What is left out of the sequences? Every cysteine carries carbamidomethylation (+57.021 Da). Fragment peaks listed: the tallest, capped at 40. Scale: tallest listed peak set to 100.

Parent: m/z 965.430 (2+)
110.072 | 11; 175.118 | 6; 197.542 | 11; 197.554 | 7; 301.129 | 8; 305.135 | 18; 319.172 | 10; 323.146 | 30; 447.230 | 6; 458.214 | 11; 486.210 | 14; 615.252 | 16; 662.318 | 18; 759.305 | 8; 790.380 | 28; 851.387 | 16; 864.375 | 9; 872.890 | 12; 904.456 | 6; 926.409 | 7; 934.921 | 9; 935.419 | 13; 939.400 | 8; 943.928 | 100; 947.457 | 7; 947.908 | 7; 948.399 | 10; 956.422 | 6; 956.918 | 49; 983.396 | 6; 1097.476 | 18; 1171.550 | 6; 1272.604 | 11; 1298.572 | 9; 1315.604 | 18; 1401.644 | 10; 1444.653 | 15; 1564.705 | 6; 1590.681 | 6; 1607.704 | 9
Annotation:
ion	m/z
y1	175.118
y3	319.172
y4	447.230
y6	662.318
y7	790.380
y8	947.457
y10	1171.550
y12	1315.604
y13	1444.653
y14	1607.704
y15++	872.890
b3	323.146
b4	486.210
b5	615.252
b7	759.305
b9	983.396
y12-NH3	1298.572
y14-NH3	1590.681
y15-NH3++	864.375
b3-H2O	305.135
a4	458.214
precursor-H2O++	956.422
precursor-NH3++	956.918
int. HY	301.129
imm(H)	110.072
Rank 1: GQHYEGSSHR[Deamidated]QSQQGSR
Match confidence: good
Other possibilities: nothing close
Mods: citrullination on R10
Molecular formula: C76H116N30O30
Explained intensity: 59%
Backbone bonds with an ion: 11 of 16
Observed mass: 1928.845 Da
Residues the ladder does not order: G1-Q2, G6-S7, S8-H9, S12-Q13, G15-S16

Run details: The biological source of the sample is Homo sapiens. Sample details: material: saliva; clinical group: healthy; fraction: 5. The digest was prepared with trypsin. Fragment ions were generated by HCD.